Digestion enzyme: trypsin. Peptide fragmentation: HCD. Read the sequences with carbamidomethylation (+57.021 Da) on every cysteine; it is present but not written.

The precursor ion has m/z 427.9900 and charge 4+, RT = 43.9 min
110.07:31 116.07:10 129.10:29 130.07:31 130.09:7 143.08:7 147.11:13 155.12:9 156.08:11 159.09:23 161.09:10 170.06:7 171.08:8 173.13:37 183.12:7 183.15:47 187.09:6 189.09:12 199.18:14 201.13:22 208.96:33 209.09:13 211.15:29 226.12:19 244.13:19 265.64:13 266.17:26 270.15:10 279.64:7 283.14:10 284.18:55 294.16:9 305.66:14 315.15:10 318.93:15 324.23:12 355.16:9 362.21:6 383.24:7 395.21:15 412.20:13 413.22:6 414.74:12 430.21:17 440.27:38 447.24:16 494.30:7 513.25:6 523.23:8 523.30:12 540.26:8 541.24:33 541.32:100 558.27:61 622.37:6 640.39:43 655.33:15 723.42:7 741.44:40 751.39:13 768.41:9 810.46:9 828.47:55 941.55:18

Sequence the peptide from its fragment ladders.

The precursor is at m/z 427.9900, its charge is 4+, and its neutral mass is 1707.931 Da.

y-ion ladder, read starting at the C-terminus, from H2O plus a proton (19.018):
y1 147.11: +128.09 = K
y2 284.18: +137.07 = H
y3 383.24: +99.06 = V
y4 440.27: +57.03 = G
y5 541.32: +101.05 = T
y6 640.39: +99.07 = V
y7 741.44: +101.05 = T
y8 828.47: +87.03 = S
y9 941.55: +113.08 = L/I
End of the y ladder to MH+: 767.39 = a stretch that the mass alone does not identify

b series, read from the N-terminus, beginning at a proton (1.007):
b2 244.13: +243.12 = a mass that would fit D + K, or R + S
b3 430.21: +186.08 = W
b4 558.27: +128.06 = Q
b5 655.33: +97.06 = P
b6 768.41: +113.08 = L/I

These steps get as far as {243.12}WQPLLSTVTGVHK, leaving the gaps open. I and L are not distinguished.

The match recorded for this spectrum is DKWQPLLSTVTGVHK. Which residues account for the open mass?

243.12: DK, 243.122 by calculation
The peptide's calculated mass is 1707.931 Da.

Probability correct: 0.90
Peak annotations: imm. H at 110.07; y1-H2O at 129.10; y1-NH3 at 130.09; y1 at 147.11; imm. W at 159.09; int. ST-CO at 161.09; int. ST-H2O at 171.08; int. LS-CO at 173.13; int. LS-H2O at 183.12; int. PL-CO at 183.15; int. ST at 189.09; int. LS at 201.13; int. PL at 211.15; b2-H2O at 226.12; b2 at 244.13; y2-H2O at 266.17; b4^2+ at 279.64; y2 at 284.18; int. GVH at 294.16; int. WQ at 315.15; int. PLL at 324.23; y7-H2O^2+ at 362.21; y3 at 383.24; int. TGVH at 395.21; y8^2+ at 414.74; b3 at 430.21; y4 at 440.27; y5-H2O at 523.30; b4-H2O at 540.26; b4-NH3 at 541.24; y5 at 541.32; b4 at 558.27; y6-H2O at 622.37; y6 at 640.39; b5 at 655.33; y7 at 741.44; b6-NH3 at 751.39; b6 at 768.41; y8-H2O at 810.46; y8 at 828.47; y9 at 941.55